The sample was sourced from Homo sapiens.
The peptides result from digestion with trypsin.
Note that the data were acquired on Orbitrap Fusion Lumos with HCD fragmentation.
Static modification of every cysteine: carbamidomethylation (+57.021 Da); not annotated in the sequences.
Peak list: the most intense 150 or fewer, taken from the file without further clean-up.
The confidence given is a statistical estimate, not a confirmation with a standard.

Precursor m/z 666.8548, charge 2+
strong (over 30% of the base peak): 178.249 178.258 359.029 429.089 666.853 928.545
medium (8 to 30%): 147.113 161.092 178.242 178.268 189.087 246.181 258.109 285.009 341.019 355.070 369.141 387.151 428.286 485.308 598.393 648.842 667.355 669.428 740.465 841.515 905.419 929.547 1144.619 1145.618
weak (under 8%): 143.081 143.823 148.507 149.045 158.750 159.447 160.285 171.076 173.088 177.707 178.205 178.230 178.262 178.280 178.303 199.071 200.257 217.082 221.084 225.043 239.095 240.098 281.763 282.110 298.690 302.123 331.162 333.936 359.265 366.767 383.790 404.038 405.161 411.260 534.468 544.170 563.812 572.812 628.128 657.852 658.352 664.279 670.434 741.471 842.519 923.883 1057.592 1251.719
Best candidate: unidentified
Precursor neutral mass: 1331.695 Da